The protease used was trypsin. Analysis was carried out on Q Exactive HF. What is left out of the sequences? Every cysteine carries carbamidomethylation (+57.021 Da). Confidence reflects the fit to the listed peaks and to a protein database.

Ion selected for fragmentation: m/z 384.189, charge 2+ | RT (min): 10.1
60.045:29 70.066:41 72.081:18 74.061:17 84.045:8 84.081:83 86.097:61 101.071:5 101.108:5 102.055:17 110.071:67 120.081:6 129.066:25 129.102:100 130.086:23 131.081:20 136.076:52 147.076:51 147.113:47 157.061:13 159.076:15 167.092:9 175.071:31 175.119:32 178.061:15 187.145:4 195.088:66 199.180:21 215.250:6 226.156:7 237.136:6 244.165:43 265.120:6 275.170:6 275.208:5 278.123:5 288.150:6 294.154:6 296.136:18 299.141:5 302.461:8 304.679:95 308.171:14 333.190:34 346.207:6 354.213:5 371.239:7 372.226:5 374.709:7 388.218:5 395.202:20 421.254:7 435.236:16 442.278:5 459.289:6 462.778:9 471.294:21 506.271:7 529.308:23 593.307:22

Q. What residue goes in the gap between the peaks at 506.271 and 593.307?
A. Taking the difference yields 87.036, in agreement with serine (S), residue mass 87.032.

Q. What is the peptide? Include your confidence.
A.
* SSSALM[+15.9949]R | good, 95%

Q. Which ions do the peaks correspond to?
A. {"a_1": 60.045, "imm(L/I)": 86.097, "a_2": 147.076, "b_2-H2O": 157.061, "b_2": 175.071, "y_1": 175.119, "y_5-H2O^2+": 288.150, "y_3-CH4SO": 371.239, "y_3": 435.236, "y_4-CH4SO": 442.278, "y_4": 506.271, "y_5-CH4SO": 529.308, "y_5": 593.307}
Probable co-eluting peptide: TGHVQPK, 2+, precursor 383.71. Ions: y_1 147.113, b_2 159.076, y_2 244.165, b_3 296.136, y_3 372.226, b_4 395.202, y_4 471.294